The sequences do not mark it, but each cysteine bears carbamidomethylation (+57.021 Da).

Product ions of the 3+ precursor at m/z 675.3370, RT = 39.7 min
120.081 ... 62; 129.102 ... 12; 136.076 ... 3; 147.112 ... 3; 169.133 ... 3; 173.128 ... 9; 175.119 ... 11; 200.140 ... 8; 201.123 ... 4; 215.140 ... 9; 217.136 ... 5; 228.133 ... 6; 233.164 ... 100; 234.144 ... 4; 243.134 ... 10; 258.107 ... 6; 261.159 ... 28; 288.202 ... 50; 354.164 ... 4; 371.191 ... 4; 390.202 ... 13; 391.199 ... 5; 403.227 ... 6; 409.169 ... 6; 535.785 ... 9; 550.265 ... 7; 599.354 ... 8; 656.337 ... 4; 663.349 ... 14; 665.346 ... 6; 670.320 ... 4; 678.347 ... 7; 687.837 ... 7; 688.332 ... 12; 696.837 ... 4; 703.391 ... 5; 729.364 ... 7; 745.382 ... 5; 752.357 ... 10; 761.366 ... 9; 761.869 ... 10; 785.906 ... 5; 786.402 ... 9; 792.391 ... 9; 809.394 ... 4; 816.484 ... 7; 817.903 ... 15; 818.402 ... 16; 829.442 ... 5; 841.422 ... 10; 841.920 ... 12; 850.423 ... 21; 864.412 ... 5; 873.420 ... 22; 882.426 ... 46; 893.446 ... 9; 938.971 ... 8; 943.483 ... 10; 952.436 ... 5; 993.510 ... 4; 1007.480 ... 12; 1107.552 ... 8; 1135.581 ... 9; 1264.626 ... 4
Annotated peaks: 175.119 [y_1+ +R]; 288.202 [y_2+ +L]; 403.227 [y_3+ +D]; 550.265 [y_4+ +M[Oxidation]]; 663.349 [y_5+ +L]; 792.391 [y_6+ +E]; 893.446 [y_7+ +T]; 1007.480 [y_8+ +N]; 1135.581 [y_9+ +K]; 1264.626 [y_10+ +E]; 696.837 [y_11++ +Q]; 761.366 [y_12++ +E]; 817.903 [y_13++ +L]; 882.426 [y_14++ +E]; 938.971 [y_15++ +I]; 261.159 [b_2+ +FI]; 390.202 [b_3+ +E]; 599.354 [y_5-CH4SO+]; 829.442 [y_7-CH4SO+]; 943.483 [y_8-CH4SO+]; 687.837 [y_11-H2O++]; 688.332 [y_11-NH3++]; 752.357 [y_12-H2O++]; 785.906 [y_13-CH4SO++]; 809.394 [y_13-NH3++]; 850.423 [y_14-CH4SO++]; 873.420 [y_14-H2O++]; 729.364 [b_12-NH3++]; 233.164 [a_2+]; 215.140 [int(IE-CO)]; 243.134 [int(IE)]; 258.107 [int(EQ)]; 371.191 [int(LEQ)]; 120.081 [imm F]; 761.869 [y_12++ M+1]; 818.402 [y_13++ M+1]
Proposed sequence: FIELEQEKNTELM[Oxidation]DLR (99%)
Modifications: oxidation on M13

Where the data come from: Sample source (organism): Homo sapiens. The digestion used trypsin. Fragmentation mode: HCD.